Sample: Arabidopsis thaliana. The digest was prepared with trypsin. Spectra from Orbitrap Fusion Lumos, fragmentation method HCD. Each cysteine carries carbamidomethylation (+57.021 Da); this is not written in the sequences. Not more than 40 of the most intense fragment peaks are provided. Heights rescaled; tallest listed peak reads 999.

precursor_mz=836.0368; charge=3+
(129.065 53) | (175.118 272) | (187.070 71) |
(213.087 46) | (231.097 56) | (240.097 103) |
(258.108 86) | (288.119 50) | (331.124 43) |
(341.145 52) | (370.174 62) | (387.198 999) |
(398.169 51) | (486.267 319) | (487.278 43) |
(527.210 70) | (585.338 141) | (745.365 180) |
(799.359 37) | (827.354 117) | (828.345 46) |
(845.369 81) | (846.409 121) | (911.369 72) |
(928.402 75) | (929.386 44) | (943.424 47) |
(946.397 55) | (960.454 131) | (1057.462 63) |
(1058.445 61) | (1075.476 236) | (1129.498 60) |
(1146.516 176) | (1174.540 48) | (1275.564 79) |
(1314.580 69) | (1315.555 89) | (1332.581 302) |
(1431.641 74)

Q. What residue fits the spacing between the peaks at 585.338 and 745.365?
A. gap=160.027; residue=cysteine (C) with carbamidomethylation; residue mass=160.031

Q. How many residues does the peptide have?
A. A total of 23 residues.

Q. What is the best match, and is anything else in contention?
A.
1) EQTGESNVTEVGEADNTCVVPDR (secure)

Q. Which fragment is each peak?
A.
175.118  y1
187.070  internal GE
213.087  internal PD
231.097  internal TE
240.097  b2-H2O
258.108  b2
288.119  internal TGE
331.124  internal ESN
341.145  b3-H2O
370.174  y3-NH3
387.198  y3
398.169  b4-H2O
486.267  y4
527.210  b5-H2O
585.338  y5
745.365  y6
827.354  b8-H2O
828.345  b8-NH3
845.369  b8
846.409  y7
928.402  b9-H2O
929.386  b9-NH3
943.424  y8-NH3
946.397  b9
960.454  y8
1075.476  y9
1129.498  y10-NH3
1146.516  y10
1275.564  y11
1314.580  y12-H2O
1315.555  y12-NH3
1332.581  y12
1431.641  b14

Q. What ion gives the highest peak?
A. It is y3 at m/z 387.198: the last 3 residues (PDR), charge 1+.

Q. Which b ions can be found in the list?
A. b2, b8, b9 and b14.